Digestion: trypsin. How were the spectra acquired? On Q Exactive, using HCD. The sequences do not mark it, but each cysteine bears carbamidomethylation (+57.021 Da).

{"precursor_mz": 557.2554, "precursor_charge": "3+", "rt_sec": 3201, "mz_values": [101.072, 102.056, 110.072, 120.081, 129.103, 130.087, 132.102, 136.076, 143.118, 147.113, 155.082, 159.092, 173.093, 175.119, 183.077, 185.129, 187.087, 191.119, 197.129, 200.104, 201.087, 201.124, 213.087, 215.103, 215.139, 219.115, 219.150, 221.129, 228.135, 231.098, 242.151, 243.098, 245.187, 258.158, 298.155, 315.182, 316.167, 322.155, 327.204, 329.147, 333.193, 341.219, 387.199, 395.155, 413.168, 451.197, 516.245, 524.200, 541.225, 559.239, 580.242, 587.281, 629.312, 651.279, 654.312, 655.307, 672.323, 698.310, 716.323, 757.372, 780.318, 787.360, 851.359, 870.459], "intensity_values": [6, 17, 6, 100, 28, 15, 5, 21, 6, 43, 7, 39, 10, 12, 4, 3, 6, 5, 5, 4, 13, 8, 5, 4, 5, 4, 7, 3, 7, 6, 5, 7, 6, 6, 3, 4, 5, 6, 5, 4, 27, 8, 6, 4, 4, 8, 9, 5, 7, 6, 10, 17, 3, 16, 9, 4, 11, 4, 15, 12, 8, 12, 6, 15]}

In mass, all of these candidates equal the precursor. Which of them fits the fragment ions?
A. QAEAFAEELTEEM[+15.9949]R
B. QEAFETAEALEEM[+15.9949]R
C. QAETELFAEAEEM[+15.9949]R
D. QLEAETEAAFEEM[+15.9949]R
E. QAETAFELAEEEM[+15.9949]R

Answer: C
The b and y ions that match come to 6 for A, 5 for B, 11 for C, 6 for D and 7 for E.

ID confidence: 99%
Peak assignments:
101.072  a1
102.056  imm(E)
120.081  imm(F)
175.119  y1
183.077  b2-NH3
200.104  b2
258.158  y2-CH4SO
322.155  y2
329.147  b3
387.199  y3-CH4SO
413.168  b4-NH3
451.197  y3
516.245  y4-CH4SO
541.225  b5-H2O
559.239  b5
580.242  y4
587.281  y5-CH4SO
651.279  y5
654.312  b6-H2O
672.323  b6
716.323  y6-CH4SO
780.318  y6
787.360  y7-CH4SO
851.359  y7